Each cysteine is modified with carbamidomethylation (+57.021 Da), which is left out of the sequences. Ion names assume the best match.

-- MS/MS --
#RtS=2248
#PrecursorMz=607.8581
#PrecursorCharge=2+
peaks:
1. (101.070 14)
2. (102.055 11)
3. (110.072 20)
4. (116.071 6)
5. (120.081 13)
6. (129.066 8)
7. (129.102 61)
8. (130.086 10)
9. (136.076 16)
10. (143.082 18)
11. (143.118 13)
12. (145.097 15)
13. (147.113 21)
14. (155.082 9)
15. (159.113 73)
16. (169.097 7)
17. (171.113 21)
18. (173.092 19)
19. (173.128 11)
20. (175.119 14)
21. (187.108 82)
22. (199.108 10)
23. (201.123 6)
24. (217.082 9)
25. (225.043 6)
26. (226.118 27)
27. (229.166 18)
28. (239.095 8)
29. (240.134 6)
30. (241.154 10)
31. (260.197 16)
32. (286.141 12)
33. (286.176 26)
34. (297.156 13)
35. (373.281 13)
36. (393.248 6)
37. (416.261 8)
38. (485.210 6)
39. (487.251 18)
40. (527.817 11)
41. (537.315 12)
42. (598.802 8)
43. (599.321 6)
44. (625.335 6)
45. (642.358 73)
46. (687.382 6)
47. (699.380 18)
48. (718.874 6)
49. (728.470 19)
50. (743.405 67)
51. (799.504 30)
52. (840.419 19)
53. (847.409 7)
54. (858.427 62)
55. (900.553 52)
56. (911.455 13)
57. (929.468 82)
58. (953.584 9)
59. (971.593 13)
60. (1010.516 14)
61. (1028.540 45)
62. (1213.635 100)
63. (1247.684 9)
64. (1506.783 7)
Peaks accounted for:
147.113	y1
260.197	y2
373.281	y3
728.470	y6
799.504	y7
900.553	y8
971.593	y9
143.082	b2
487.251	b6
129.102	y1-H2O
130.086	y1-NH3
953.584	y9-H2O
527.817	y10-H2O++
226.118	b3-H2O
297.156	b4-H2O
101.070	Imm-Q
Interpretation: AATATANQIILK [almost certain]
Molecular formula: C53H95N15O17; Calculated monoisotopic mass: 1213.7030 Da; Explained intensity: 25%; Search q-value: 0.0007; From protein: Muscleblind-like protein 2 (Mbnl2, Q8C181); Position in protein: 362-373; Taxon: Mus musculus; Precursor neutral mass: 1213.702 Da; Residues whose order the peaks leave open: N7-I9

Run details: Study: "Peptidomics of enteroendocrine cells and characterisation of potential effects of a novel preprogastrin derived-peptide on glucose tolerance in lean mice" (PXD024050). The origin of the sample is Mus musculus. The workflow contained no protease digestion step. Instrument of acquisition: Q Exactive.